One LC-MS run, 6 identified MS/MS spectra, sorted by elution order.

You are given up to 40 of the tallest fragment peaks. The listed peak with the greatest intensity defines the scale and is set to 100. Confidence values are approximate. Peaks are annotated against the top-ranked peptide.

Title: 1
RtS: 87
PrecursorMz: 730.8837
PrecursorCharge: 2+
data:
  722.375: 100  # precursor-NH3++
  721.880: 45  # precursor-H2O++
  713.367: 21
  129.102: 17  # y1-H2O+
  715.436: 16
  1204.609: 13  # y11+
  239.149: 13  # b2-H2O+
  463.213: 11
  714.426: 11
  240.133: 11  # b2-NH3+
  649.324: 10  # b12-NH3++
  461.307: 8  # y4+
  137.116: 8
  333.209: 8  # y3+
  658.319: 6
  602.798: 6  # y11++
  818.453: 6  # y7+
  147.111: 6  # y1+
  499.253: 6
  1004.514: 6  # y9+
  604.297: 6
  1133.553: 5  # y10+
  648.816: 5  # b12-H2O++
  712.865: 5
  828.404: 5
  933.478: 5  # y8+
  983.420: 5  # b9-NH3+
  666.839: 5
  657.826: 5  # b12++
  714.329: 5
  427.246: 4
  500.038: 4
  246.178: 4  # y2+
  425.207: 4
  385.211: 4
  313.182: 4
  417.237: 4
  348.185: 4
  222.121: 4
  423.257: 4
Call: QKAEADKNDKSVK
Chance of being right: 90%
Molecular formula: C60H105N19O23
Backbone bonds with an ion: 9 of 12
Organism: Homo sapiens

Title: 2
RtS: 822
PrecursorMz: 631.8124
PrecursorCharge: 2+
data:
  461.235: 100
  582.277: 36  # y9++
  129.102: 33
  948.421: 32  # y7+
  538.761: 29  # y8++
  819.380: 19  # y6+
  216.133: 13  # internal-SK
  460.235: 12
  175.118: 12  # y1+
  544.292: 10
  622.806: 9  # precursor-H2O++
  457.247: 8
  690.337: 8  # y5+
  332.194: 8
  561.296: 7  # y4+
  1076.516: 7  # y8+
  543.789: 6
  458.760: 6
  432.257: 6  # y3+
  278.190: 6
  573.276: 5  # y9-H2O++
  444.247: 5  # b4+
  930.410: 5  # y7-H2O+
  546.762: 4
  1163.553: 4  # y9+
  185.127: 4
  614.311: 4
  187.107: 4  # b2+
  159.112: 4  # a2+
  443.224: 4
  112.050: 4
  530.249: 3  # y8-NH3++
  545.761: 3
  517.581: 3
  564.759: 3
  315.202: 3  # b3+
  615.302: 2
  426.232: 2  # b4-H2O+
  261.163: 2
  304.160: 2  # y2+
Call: VSKEEEEKER
Chance of being right: 99%
Molecular formula: C51H87N15O22
Backbone bonds with an ion: 9 of 9
Organism: Homo sapiens

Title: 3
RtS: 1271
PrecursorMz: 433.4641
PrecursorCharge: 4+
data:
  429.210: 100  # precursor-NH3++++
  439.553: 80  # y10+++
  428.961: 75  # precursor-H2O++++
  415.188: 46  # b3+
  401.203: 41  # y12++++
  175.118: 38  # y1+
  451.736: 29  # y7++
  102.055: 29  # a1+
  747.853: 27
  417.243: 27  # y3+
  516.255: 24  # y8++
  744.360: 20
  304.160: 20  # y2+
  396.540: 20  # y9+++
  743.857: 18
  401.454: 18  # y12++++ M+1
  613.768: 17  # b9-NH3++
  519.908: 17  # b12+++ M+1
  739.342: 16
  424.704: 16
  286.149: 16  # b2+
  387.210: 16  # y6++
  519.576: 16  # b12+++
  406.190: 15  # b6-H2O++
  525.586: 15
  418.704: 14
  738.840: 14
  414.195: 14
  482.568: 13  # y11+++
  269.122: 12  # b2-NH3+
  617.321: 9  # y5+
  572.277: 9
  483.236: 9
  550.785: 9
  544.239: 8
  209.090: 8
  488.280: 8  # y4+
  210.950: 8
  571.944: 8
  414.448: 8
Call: EREEREEREALER
Chance of being right: 99%
Molecular formula: C68H115N25O28
Backbone bonds with an ion: 12 of 12
Organism: Homo sapiens

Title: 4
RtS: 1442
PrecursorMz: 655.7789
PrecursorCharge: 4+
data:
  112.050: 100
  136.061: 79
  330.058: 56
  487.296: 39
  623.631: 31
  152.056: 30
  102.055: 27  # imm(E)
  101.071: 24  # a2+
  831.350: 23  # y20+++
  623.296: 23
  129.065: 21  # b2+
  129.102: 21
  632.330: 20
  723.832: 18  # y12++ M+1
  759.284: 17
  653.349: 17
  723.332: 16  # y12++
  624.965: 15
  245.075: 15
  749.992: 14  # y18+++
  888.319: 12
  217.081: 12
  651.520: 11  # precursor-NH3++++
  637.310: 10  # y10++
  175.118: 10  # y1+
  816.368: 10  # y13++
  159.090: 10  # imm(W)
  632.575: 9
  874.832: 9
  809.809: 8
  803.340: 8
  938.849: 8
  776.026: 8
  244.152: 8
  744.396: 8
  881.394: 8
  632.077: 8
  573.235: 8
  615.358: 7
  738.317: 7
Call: GADEDDEKEWGDDEEEQPSKRR
Chance of being right: 90%
Molecular formula: C105H158N32O47
Backbone bonds with an ion: 6 of 21
Organism: Homo sapiens

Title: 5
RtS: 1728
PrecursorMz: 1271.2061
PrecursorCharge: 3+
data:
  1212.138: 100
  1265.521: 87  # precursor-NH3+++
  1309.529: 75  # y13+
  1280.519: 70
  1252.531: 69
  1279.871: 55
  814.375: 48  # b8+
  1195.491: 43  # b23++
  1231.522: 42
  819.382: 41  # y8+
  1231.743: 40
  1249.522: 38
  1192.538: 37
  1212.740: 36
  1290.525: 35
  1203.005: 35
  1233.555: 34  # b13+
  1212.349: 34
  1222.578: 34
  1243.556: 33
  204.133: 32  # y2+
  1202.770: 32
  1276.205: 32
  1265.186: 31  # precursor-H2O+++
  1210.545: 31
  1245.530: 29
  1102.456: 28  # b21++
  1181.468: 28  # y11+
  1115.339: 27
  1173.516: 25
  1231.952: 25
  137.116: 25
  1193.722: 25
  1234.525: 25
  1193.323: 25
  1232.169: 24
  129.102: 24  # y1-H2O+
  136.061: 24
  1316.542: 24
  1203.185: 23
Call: NRKEGGGDSSASSPTEEEQEQGEIGAC(cam)SDEGTAQEGK
Chance of being right: 90%
Molecular formula: C147H235N47O70S
Backbone bonds with an ion: 8 of 36
Organism: Homo sapiens

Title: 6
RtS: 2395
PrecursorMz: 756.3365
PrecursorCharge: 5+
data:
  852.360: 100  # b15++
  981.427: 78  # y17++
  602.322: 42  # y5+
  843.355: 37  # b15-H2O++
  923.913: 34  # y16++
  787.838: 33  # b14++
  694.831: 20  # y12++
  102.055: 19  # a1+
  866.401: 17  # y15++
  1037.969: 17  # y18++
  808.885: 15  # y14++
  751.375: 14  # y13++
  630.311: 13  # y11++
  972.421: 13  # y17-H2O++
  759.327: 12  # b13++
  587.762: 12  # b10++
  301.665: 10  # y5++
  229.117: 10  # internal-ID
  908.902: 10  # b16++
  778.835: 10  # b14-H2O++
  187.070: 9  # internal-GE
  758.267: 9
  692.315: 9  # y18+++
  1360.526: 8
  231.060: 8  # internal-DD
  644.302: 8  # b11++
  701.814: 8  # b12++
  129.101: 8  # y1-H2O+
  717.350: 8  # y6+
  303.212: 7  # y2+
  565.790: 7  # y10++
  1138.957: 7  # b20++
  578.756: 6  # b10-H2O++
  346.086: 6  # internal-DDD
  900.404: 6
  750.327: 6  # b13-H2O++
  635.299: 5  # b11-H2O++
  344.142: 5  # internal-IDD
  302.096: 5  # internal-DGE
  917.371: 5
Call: EKKKEDDDGEIDDGEIDDDDLEEGEVKDPSDRK
Chance of being right: 99%
Molecular formula: C152H241N41O71
Backbone bonds with an ion: 17 of 32
Organism: Homo sapiens

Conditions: Derived from Homo sapiens. Experimental condition: extract: whole proteome; method: triplex SILAC (light/medium/heavy), basic reversed-phase fractionation, Q Exactive; silac mix: light lenalidomide 1 uM, medium lenalidomide 10 uM, heavy DMSO; fraction: A. enzyme=trypsin. Frag. method: HCD.